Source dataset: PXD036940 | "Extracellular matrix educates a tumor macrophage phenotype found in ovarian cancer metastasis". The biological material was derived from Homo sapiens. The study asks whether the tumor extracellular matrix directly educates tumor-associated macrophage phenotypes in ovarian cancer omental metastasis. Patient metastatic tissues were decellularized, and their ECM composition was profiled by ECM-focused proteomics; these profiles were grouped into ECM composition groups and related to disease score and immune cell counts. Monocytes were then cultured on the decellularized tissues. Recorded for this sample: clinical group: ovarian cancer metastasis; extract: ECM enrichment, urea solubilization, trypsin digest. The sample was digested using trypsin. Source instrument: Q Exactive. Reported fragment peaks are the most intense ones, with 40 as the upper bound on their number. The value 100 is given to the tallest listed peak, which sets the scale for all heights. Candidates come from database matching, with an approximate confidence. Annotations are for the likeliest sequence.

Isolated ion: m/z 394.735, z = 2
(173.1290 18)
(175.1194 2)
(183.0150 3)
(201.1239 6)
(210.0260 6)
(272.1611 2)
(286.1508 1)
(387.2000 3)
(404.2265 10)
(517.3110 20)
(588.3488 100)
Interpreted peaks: y1 +R (175.12); y3 +TQ (404.23); y4 +L (517.31); y5 +A (588.35); b2 +VT (201.12); b3 +A (272.16); y2-NH3 (286.15); y3-NH3 (387.20); a2 (173.13)
Peptide: VTALTQR 0.99
Modified residues: none
Elemental formula: C33H61N11O11
Monoisotopic mass: 787.4552 Da
Bonds covered: 4 of 6
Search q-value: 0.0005
Protein: Isoform 2 of Transmembrane emp24 domain-containing protein 3 (TMED3, Q9Y3Q3-2)
Residues: 134-140
Protein's organism: Homo sapiens
Neutral mass: 787.455 Da
Residues the ladder does not order: V1-T2, T5-Q6